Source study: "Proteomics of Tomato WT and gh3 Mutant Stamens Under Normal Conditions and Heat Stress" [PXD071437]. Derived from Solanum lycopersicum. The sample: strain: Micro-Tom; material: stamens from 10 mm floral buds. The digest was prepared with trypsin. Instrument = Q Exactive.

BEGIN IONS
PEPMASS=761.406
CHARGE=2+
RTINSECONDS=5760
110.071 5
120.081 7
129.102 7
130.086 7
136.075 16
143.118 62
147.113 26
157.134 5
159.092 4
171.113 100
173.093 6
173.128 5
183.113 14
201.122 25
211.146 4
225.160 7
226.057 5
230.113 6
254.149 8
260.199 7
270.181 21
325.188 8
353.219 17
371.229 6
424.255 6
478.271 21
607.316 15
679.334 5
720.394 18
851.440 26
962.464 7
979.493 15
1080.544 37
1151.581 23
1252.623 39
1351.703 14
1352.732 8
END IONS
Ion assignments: 129.102 is y1-H2O, 130.086 is y1-NH3, 143.118 is a2, 147.113 is y1, 171.113 is b2, 173.093 is internal TA, 173.128 is internal VT-CO, 183.113 is internal VT-H2O, 201.122 is internal VT, 230.113 is internal TQ, 260.199 is y2, 270.181 is b3, 353.219 is b4-H2O, 371.229 is b4, 424.255 is b5-H2O, 478.271 is y4, 607.316 is y5, 720.394 is y6, 851.440 is y7, 962.464 is y8-NH3, 979.493 is y8, 1080.544 is y9, 1151.581 is y10, 1252.623 is y11, 1351.703 is y12
Putative IDs:
1) AVVTATQMLESMIK 0.99
Formula: C65H116N16O21S2 | Calculated monoisotopic mass: 1520.7942 Da | Cleavages seen: 11 of 13 | From protein: Pyruvate kinase (LOC101250010, A0A3Q7FW96) | Protein's organism: Solanum lycopersicum | Neutral mass: 1520.797 Da